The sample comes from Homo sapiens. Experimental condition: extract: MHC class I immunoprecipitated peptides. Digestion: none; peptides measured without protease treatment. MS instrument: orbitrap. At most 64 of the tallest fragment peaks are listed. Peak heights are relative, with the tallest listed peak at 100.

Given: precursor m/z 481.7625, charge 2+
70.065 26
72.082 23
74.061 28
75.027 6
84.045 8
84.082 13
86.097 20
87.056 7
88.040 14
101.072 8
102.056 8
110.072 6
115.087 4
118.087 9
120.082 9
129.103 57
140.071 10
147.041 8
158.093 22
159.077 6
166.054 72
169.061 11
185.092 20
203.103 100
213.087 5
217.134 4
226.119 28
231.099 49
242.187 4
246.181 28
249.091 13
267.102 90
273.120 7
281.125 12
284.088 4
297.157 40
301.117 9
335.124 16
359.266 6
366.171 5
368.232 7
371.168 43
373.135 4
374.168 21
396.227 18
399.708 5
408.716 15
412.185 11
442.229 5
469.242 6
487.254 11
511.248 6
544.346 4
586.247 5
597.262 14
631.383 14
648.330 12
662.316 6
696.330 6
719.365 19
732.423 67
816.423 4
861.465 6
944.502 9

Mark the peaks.
118.087: y1 +V
246.181: y2 +K
359.266: y3 +L
544.346: y5 +NA
631.383: y6 +S
732.423: y7 +T
861.465: y8 +E
231.099: b2 +TE
213.087: b2-H2O
586.247: b6-H2O
74.061: a1
203.103: a2
273.120: internal SNA
374.168: internal TSNA
72.082: immonium V
84.045: immonium E-H2O
84.082: immonium K-NH3
86.097: immonium L/I
87.056: immonium N
102.056: immonium E

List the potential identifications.
TETSNALKV
Probability: 0.99